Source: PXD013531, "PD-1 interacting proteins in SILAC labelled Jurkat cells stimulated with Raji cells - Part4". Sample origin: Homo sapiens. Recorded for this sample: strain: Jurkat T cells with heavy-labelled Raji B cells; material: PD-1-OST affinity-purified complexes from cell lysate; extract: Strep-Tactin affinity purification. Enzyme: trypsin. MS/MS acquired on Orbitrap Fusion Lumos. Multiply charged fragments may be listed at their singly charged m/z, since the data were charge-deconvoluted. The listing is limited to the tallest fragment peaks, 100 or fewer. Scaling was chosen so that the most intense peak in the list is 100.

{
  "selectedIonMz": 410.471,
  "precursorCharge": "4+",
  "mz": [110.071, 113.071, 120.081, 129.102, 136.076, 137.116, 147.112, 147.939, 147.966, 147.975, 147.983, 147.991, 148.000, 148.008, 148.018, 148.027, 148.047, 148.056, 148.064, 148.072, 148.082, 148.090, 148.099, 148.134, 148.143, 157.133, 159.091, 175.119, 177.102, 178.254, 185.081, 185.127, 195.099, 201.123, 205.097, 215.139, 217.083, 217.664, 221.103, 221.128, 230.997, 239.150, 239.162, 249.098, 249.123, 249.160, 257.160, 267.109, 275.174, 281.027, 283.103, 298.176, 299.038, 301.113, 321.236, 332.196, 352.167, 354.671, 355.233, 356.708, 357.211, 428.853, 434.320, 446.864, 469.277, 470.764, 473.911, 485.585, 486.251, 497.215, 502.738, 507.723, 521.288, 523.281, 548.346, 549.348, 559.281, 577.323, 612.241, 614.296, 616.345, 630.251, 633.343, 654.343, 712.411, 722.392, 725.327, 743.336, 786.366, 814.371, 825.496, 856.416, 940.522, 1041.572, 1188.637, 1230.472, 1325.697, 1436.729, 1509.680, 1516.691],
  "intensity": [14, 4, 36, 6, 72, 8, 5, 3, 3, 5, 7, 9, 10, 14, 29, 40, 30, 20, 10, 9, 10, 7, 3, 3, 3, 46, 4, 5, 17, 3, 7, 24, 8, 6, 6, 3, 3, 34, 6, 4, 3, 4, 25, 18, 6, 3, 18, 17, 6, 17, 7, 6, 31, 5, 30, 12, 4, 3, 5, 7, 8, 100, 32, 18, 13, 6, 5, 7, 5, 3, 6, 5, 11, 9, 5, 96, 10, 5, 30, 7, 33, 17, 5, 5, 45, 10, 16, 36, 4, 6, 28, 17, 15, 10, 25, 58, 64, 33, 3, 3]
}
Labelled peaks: immonium H 110.071; immonium F 120.081; immonium Y 136.076; a_2 157.133; b_2 185.127; internal-TD 217.083; y_3(2+) 217.664; internal-FT-28 221.128; internal-EH-18 249.098; internal-FT 249.123; internal-EH 267.109; y_4(2+) 275.174; y_2 321.236; y_5(2+) 356.708; y_3 434.320; y_7(2+) 470.764; b_12(3+) 485.585; y_8(2+) 521.288; y_12(3+) 523.281; y_4 549.348; y_10-18(2+) 654.343; y_5 712.411; b_7 814.371; y_6 825.496; y_7 940.522; y_8 1041.572; y_9 1188.637; y_10 1325.697; b_12-18 1436.729
Match: ALEHFTDLYDIK[Label:13C(6)15N(2)]R[Label:13C(6)15N(4)] (prob. 99%)
Formula: C62[13C]12H113N13[15N]6O22
Theoretical neutral mass: 1637.8532 Da
Explained intensity: 45%
Backbone bonds with an ion: 12 of 12
Protein match: Clathrin heavy chain 1 (CLTC, Q00610)
Measured neutral mass: 1637.855 Da
Residues the ladder does not order: none